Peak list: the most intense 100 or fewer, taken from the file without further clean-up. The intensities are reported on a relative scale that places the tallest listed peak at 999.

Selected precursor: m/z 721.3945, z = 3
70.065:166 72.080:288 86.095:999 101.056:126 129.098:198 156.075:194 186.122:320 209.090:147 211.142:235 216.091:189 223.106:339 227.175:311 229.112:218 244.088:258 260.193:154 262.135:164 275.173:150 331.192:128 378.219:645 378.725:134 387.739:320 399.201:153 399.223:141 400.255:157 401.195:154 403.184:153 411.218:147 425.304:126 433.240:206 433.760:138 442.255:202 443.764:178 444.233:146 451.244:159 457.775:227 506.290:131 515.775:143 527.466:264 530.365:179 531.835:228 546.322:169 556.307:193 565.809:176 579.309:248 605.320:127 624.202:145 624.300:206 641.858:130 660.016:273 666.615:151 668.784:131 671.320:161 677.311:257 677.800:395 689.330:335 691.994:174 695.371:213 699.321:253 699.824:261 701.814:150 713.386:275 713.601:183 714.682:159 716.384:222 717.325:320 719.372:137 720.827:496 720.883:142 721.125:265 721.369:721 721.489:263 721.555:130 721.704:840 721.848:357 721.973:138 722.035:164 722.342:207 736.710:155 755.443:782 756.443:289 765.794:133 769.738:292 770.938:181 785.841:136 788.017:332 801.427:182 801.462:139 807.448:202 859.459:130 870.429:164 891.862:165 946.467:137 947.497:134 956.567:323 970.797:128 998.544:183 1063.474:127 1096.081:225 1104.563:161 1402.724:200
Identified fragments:
m/z 70.065: P immonium
m/z 86.095: L/I immonium
m/z 223.106: a(2)
m/z 378.219: y(6)++
m/z 399.223: internal-GLLD
m/z 433.240: y(7)-H2O++
m/z 442.255: y(7)++
m/z 556.307: y(9)++
m/z 624.300: b(5)
m/z 713.386: y(13)++
m/z 719.372: b(6)-H2O
m/z 755.443: y(6)
m/z 756.443: y(6) isotope
m/z 998.544: y(8)
Proposed peptide: SYPIYIGSGLLDQPELLQR (85%)
Mods: none; Chemical formula: C99H156N24O30; Calculated monoisotopic mass: 2161.1419 Da; Precursor error: +9.1 ppm; Backbone bonds with an ion: 6 of 18; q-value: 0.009; Source protein: 3-dehydroquinate synthase, chloroplastic (L484_026650, W9SKI7); Position in protein: 169-187; Precursor neutral mass: 2161.162 Da; Order not fixed by the main ion series: S1-Y5, G7-L10, P14-R19

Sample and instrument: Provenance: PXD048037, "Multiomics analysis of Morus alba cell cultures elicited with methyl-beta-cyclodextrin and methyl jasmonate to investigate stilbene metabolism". Origin (species): Morus alba. Protease for the digest: trypsin. Mass spectrometer 6550 iFunnel Q-TOF LC/MS, fragmentation CID.